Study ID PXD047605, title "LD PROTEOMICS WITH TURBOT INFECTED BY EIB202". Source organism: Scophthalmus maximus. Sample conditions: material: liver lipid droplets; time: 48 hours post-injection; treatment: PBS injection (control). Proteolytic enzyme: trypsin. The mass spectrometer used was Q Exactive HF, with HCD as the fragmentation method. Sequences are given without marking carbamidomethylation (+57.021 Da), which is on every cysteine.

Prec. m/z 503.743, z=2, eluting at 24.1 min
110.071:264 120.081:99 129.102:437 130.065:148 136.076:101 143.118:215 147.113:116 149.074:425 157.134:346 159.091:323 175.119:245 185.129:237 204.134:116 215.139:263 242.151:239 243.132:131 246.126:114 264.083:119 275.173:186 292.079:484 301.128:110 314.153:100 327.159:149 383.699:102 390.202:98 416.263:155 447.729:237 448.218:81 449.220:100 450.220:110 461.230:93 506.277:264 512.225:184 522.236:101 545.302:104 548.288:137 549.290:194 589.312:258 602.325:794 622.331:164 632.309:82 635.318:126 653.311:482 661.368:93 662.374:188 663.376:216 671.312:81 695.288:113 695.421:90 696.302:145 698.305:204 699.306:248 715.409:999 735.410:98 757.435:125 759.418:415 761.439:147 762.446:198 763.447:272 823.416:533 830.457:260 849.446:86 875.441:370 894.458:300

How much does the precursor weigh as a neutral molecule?
Neutral mass: 1005.471 Da; formula: (m/z − 1.00728) × 2.

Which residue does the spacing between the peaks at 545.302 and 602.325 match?
Between the peaks lies a gap of 57.023, matching glycine (G), for which the residue mass is 57.021.

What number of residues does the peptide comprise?
9 residues in total.

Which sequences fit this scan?
MCLGEGLAR (confidence 99%)

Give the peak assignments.
715.409 is y7, 602.325 is y6, 292.079 is b2, 875.441 is y8, 175.119 is y1, 416.263 is y4, 264.083 is a2, 545.302 is y5
Likely co-fragmented peptide: IAGLM[+15.9949]AM[+15.9949]IR, charge 2, m/z 504.27; its peaks: 185.129 is b2, 242.151 is b3, 506.277 is y4, 653.311 is y5, 823.416 is y7, 894.458 is y8